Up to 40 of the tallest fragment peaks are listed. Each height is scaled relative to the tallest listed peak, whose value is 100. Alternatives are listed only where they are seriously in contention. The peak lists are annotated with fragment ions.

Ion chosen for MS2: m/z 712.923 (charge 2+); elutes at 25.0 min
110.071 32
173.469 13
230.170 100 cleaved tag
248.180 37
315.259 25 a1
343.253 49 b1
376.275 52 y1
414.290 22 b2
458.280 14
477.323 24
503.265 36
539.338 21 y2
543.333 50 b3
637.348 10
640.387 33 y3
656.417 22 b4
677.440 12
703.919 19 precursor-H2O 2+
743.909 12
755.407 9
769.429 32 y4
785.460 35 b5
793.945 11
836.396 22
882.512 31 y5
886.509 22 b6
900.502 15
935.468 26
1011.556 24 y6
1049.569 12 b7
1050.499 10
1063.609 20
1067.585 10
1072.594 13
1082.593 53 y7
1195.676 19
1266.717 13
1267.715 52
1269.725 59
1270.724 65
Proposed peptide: [+229.1629]-LAELETYK[+229.1629], 0.99
Formula: C60[13C]8H111N11[15N]2O19
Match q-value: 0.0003
Residues whose order the peaks leave open: none

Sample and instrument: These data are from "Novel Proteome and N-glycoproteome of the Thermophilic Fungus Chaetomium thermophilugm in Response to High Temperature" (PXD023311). The sample material stems from Thermochaetoides thermophila. Sample details: strain: CGMCC 3.17990; material: mycelium; medium: CCM medium; time: 3 days growth; temperature: 30, 50 and 55 °C mixed in one TMT set; fraction: 1. Protein cleavage by trypsin. Instrument: Q Exactive Plus; fragmentation: HCD.